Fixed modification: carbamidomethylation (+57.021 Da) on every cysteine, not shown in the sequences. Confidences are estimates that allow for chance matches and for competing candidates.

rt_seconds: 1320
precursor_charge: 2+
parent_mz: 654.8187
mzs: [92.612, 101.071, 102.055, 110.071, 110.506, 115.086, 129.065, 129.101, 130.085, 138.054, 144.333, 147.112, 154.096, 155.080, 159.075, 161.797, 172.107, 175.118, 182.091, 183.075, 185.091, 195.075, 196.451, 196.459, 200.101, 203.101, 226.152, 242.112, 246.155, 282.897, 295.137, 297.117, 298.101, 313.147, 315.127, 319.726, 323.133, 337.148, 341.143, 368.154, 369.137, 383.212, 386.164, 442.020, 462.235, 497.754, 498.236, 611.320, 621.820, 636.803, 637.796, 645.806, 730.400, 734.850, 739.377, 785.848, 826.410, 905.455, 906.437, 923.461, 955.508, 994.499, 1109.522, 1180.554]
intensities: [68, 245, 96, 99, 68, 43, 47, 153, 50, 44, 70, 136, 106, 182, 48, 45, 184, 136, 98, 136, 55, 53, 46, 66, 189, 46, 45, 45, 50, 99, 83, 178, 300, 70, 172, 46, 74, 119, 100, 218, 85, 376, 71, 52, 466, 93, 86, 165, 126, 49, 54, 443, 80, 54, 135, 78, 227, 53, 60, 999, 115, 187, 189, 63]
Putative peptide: QADAPSQLDHAR
Match probability: 0.99
Modifications: none; Theoretical neutral mass: 1307.6218 Da; Mass error: +0.8 ppm; Bonds covered: 11 of 11; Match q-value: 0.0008; Cleavage: one end was not made by the enzyme
Annotation:
923.461 → y8
462.235 → y8^2+
645.806 → precursor-H2O^2+
383.212 → y3
298.101 → b3-NH3
101.071 → a1
826.410 → y7
368.154 → b4-H2O
200.101 → b2
1109.522 → y10
994.499 → y9
172.107 → a2
297.117 → b3-H2O
315.127 → b3
611.320 → y5
175.118 → y1
183.075 → b2-NH3
739.377 → y6
110.071 → Imm-H
182.091 → b2-H2O
497.754 → y9^2+
498.236 → y4
369.137 → b4-NH3
295.137 → int(PSQ-H2O)
386.164 → b4
313.147 → int(PSQ)
1180.554 → y11
906.437 → y8-NH3
185.091 → int(PS)
905.455 → y8-H2O
246.155 → y2

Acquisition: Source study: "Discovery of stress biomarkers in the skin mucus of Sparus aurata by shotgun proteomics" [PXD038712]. Sample: Sparus aurata. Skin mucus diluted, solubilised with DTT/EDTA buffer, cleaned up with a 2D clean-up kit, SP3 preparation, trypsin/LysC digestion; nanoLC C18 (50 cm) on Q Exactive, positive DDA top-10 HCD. Conditions of this sample: material: skin mucus; treatment: hypoxia. Peptides were generated by digestion with trypsin. For these measurements the instrument was Q Exactive.